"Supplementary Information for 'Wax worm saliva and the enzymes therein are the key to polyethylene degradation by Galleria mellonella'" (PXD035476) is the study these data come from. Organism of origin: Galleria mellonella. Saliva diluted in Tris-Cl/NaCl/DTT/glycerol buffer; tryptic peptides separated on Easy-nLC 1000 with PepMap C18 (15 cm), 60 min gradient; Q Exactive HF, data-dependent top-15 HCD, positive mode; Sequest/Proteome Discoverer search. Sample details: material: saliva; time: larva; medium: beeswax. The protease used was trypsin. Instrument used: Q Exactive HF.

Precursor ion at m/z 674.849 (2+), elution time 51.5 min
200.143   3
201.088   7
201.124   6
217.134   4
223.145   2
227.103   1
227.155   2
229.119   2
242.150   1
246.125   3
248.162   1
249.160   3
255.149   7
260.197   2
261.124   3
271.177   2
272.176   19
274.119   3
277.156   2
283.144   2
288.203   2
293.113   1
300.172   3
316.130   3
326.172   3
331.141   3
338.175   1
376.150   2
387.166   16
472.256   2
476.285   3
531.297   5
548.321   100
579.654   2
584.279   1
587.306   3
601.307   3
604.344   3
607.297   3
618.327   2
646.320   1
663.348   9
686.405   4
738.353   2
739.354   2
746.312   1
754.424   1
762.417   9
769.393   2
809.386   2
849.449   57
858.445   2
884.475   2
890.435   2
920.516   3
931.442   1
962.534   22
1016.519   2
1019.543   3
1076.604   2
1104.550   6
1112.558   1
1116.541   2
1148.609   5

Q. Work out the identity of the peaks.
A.
mz,ion
288.203,y2
548.321,y4
663.348,y5
762.417,y6
849.449,y7
962.534,y8
1148.609,y9
201.088,b2
387.166,b3
271.177,y2-NH3
531.297,y4-NH3
646.320,y5-NH3
201.124,internal-IS
249.160,internal-YL-CO
261.124,internal-PY
272.176,internal-WI-CO
277.156,internal-YL
300.172,internal-WI
316.130,internal-EW
376.150,internal-DPY

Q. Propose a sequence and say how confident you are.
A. {"AEWISVDPYLR": 0.99}
Likely also present: SWGVAYPDILTK (2+, m/z 675.36): y2 248.162, b2 274.119, b3 331.141, y6 686.405, y8 920.516, y10 1076.604